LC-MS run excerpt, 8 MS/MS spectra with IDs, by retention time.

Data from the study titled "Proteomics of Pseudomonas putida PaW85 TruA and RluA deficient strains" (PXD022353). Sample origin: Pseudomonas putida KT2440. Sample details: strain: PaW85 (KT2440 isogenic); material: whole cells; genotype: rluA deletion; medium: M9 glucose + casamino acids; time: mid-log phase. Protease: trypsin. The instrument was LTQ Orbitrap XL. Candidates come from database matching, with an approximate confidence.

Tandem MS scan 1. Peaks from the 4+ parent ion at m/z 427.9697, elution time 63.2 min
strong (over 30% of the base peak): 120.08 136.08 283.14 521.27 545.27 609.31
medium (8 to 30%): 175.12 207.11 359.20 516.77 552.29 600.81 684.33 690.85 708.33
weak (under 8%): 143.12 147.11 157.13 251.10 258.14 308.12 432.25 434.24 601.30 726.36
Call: SGLAYNASLREDKER (secure)
Calculated monoisotopic mass: 1707.8540 Da
Precursor mass error: -2.5 ppm
Order not shown by the fragments: S1-L3, S8-D12, K13-E14
Fragment ions: imm. Y (136.08), y1 (175.12), b3 (258.14), y3 (432.25), y8 2+ (516.77), y9 2+ (552.29), y10-NH3 2+ (600.81), y10 2+ (609.31), y11 2+ (690.85), y12 2+ (726.36)

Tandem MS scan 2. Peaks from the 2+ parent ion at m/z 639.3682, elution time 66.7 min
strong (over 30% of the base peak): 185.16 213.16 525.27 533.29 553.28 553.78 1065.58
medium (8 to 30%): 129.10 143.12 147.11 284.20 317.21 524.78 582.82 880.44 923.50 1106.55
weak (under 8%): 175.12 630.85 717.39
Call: LVAANHNQLGLK (secure)
Calculated monoisotopic mass: 1276.7252 Da
Precursor mass error: -2.6 ppm
Order not shown by the fragments: N5-L9, G10-L11
Fragment ions: y1-H2O (129.10), y1 (147.11), a2 (185.16), b2 (213.16), b3 (284.20), y3 (317.21), y10-NH3 2+ (524.78), y10 2+ (533.29), y11 2+ (582.82), prec-NH3 2+ (630.85), y8 (923.50), y10 (1065.58)

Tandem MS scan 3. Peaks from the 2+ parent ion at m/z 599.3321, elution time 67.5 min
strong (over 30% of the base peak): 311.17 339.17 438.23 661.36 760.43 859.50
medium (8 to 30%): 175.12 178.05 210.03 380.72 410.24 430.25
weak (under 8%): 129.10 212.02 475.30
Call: (-17.03)-QGAVVVGETAKR (probable)
Calculated monoisotopic mass: 1196.6513 Da
Precursor mass error: -1.4 ppm
Order not shown by the fragments: Q1-V4, G7-E8, T9-K11
Fragment ions: y1 (175.12), a4 (311.17), b4 (339.17), y7 2+ (380.72), a5 (410.24), y8 2+ (430.25), b5 (438.23), y4 (475.30), y6 (661.36), y7 (760.43), y8 (859.50)

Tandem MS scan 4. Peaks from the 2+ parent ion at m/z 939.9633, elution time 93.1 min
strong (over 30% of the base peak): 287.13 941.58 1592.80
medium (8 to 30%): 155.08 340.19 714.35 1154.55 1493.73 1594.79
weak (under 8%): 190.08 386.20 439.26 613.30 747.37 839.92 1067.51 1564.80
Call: RQQAETPQQSPLEVPGN (secure)
Calculated monoisotopic mass: 1877.9232 Da
Precursor mass error: -5.9 ppm
Order not shown by the fragments: R1-Q2, Q3-E5, P7-Q9, P11-E13, G16-N17
Fragment ions: int PG (155.08), y2 (190.08), y3 (287.13), int PLE (340.19), y4 (386.20), int PLEV (439.26), b5 (613.30), b6 (714.35), b13 2+ (747.37), b9 (1067.51), b10 (1154.55), b13 (1493.73), a14 (1564.80), b14 (1592.80), y15 (1594.79)

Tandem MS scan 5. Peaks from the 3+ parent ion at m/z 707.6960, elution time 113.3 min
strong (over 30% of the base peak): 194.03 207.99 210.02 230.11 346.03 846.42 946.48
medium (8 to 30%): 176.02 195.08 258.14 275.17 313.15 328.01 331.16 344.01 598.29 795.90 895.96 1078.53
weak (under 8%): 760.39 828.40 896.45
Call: TQTVTAIEQAHLMVHADQK (secure)
Calculated monoisotopic mass: 2120.0684 Da
Precursor mass error: -1.1 ppm
Order not shown by the fragments: T1-Q2, I7-A10, H11-L12, M13-V14, H15-D17, Q18-K19
Fragment ions: b2 (230.11), y2-NH3 (258.14), y2 (275.17), b3-H2O (313.15), b3 (331.16), y5 (598.29), y13 2+ (760.39), y14 2+ (795.90), y7 (828.40), y15 2+ (846.42), y16 2+ (895.96), y17 2+ (946.48), y9 (1078.53)

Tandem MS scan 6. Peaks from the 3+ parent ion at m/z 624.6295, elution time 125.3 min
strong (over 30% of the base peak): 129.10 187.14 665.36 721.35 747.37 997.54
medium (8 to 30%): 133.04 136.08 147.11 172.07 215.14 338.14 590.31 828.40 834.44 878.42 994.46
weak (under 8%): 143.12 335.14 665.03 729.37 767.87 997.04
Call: EAHPLAGAMC(+57.02)LMADEKK (probable)
Calculated monoisotopic mass: 1870.8740 Da
Precursor mass error: -3.9 ppm
Order not shown by the fragments: E1-H3, P4-A8, A13-K16
Fragment ions: y1-H2O (129.10), imm. C(cam) (133.04), y1 (147.11), b3 (338.14), y5 (590.31), y6 (721.35), b8-H2O (729.37), b8 (747.37), y14 2+ (767.87), y7 (834.44), b9 (878.42), y8 (994.46)

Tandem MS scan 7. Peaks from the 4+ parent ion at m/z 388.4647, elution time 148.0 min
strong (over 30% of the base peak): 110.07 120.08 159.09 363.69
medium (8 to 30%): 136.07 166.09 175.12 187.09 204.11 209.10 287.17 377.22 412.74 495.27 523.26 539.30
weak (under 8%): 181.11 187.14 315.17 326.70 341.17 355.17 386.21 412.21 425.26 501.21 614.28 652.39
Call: DNDRLLATLNHLR (secure)
Calculated monoisotopic mass: 1549.8325 Da
Precursor mass error: -1.8 ppm
Order not shown by the fragments: D1-R4, H11-L12
Fragment ions: imm. H (110.07), y1 (175.12), y5 2+ (326.70), y6 2+ (377.22), y7 2+ (412.74), y3 (425.26), b4 (501.21), y4 (539.30), b5 (614.28), y5 (652.39)

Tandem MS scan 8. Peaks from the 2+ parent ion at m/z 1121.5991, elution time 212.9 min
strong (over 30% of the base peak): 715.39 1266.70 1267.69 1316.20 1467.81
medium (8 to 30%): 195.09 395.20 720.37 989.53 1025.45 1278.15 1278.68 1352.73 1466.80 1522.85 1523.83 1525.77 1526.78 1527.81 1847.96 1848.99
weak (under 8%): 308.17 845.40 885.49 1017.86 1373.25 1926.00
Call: GHLSPLDGLGPEAIGIPQLMAR (probable)
Calculated monoisotopic mass: 2241.1940 Da
Precursor mass error: -4.6 ppm
Order not shown by the fragments: G1-H2, P5-D7, G8-L9, G10-I14, G15-I16, P17-R22
Fragment ions: b2 (195.09), b3 (308.17), b4 (395.20), y6 (715.39), b7 (720.37), y8 (885.49), y12-NH3 (1278.68), y13 (1352.73), y15 (1522.85), b16 (1527.81), b19-NH3 (1848.99)